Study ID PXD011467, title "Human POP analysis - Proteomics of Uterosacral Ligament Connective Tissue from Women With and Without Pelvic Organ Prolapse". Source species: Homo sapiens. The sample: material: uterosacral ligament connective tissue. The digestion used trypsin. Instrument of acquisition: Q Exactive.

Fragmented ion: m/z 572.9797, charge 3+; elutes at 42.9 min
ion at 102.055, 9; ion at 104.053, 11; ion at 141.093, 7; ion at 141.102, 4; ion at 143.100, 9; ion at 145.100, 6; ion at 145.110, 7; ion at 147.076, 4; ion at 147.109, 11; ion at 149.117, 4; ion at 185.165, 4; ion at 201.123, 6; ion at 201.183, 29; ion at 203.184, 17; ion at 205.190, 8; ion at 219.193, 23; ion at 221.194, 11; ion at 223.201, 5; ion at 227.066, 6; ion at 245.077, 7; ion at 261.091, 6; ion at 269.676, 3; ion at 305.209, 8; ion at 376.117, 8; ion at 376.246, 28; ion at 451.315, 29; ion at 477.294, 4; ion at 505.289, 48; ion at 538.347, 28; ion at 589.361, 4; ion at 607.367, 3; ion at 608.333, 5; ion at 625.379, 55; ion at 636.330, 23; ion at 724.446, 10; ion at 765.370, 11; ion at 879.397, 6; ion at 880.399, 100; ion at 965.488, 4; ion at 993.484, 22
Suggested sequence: [iTRAQ8plex]-AEMEDLVSSK[iTRAQ8plex] [near certain]
Backbone bonds with an ion: 9 of 9; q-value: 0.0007; Order not shown by the fragments: none
Ions assigned: 102.055 E immonium | 104.053 M immonium | 227.066 internal ED-H2O | 245.077 internal ED | 261.091 internal EM | 269.676 y2²⁺ | 305.209 intact tag | 376.117 internal MED | 376.246 b1 | 451.315 y1 | 477.294 a2 | 505.289 b2 | 538.347 y2 | 607.367 y3-H2O | 608.333 a3 | 625.379 y3 | 636.330 b3 | 724.446 y4 | 765.370 b4 | 880.399 b5 | 965.488 a6 | 993.484 b6